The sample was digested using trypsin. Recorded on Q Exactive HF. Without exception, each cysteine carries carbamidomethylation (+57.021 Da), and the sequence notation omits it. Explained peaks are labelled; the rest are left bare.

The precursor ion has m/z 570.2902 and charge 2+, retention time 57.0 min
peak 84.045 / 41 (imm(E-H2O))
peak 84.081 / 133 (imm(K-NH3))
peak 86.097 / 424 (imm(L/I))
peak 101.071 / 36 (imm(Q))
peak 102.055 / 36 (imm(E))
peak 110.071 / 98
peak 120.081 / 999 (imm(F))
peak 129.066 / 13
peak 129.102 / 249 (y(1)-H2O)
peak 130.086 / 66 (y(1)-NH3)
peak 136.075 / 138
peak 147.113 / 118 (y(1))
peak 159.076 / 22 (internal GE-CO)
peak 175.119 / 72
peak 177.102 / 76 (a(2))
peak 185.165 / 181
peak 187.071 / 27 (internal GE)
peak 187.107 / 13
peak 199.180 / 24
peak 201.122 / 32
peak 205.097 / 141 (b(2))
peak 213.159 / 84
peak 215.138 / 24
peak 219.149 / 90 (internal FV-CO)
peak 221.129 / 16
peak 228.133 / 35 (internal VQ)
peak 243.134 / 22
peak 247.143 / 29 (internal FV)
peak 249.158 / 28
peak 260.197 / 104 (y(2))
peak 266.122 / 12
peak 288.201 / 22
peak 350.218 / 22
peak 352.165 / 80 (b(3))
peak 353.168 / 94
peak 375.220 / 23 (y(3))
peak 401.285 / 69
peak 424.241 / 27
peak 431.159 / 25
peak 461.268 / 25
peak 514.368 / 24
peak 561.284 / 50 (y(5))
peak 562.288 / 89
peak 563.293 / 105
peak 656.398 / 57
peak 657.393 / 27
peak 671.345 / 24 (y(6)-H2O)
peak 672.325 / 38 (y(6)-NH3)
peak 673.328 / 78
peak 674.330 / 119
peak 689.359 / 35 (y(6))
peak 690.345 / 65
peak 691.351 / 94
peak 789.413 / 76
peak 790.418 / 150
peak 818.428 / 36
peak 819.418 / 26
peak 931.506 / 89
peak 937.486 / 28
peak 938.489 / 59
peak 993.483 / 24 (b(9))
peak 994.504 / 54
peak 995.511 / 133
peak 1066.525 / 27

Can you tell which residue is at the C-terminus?
Lysine (K).

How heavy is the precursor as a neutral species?
It comes to 1138.566 Da, via (m/z − 1.00728) × 2.

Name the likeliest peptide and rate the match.
FGFVQGEDLK, 99%

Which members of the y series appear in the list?
y1, y2, y3, y5 and y6.

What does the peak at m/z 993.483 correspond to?
That's b(9) at m/z 993.483, in other words the first 9 residues (FGFVQGEDL), charge 1+.

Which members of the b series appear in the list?
b2, b3 and b9.